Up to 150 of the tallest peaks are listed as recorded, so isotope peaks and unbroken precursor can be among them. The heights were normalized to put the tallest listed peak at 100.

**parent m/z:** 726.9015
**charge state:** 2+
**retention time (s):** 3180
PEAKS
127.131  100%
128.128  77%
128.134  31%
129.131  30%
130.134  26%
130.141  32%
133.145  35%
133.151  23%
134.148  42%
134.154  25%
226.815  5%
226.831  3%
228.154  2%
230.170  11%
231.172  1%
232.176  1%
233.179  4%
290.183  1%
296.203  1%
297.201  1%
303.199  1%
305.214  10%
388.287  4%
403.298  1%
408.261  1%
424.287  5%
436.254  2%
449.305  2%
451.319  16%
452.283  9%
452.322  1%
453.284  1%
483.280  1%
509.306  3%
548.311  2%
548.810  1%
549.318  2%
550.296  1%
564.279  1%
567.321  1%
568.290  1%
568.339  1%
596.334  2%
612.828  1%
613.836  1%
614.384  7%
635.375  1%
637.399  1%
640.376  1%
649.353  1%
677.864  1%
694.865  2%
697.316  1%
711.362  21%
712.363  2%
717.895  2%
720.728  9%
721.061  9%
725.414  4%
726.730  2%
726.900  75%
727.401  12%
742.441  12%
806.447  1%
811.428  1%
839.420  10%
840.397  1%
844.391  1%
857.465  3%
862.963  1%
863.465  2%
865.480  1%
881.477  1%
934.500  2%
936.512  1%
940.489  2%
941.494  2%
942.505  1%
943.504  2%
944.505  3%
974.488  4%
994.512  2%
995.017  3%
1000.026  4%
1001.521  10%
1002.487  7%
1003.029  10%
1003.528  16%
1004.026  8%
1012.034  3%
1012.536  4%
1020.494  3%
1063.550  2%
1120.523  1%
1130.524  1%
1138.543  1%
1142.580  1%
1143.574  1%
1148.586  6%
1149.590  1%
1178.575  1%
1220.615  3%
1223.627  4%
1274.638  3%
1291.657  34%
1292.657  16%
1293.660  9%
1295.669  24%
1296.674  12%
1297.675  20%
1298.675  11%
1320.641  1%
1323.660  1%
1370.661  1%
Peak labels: 451.319 y1 +K[TMTpro], 614.384 y2 +Y, 742.441 y3 +Q, 857.465 y4 +D, 944.505 y5 +S, 1001.521 y6 +G, 452.283 b1 +[TMTpro]-F, 509.306 b2 +G, 596.334 b3 +S, 711.362 b4 +D, 839.420 b5 +Q, 1002.487 b6 +Y, 424.287 a1, 568.339 a3, 811.428 a5, 974.488 a6, 717.895 precursor-18^2, 726.900 precursor^2, 305.214 cleaved tag, 127.131 reporter, 128.128 reporter, 128.134 reporter, 129.131 reporter, 130.134 reporter, 130.141 reporter, 133.145 reporter, 133.151 reporter, 134.148 reporter, 134.154 reporter, 452.322 y1 isotope, 453.284 b1 isotope, 712.363 b4 isotope, 727.401 precursor^2 isotope
Possible identities: {"[TMTpro]-FGSDQYK[TMTpro]": 0.99}
PTMs: a TMTpro tag on the N-terminus and a TMTpro tag on K7
Elemental formula: C54[13C]14H103N11[15N]4O19
Precursor error: -1.5 ppm
Matched intensity: 68%
Backbone bonds with an ion: 6 of 6
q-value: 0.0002
Protein: Uncharacterized protein (Bd1448, Q6MN17)
Location: 465-471
Neutral mass: 1451.788 Da

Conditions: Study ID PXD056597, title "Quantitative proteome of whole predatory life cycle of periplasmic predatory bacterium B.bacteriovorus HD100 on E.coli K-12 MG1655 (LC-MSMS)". The sample is from Bdellovibrio bacteriovorus HD100. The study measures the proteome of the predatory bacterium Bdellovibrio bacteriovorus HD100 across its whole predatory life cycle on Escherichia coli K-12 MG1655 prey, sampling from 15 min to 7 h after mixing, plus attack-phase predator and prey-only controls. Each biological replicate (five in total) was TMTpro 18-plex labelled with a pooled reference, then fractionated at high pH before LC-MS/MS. Conditions of this sample: strain: HD100 and K-12 MG1655; material: cell pellet; genotype: wild type; medium: Ca/HEPES buffer. The proteins underwent trypsin digestion. Spectra from Orbitrap Fusion Lumos.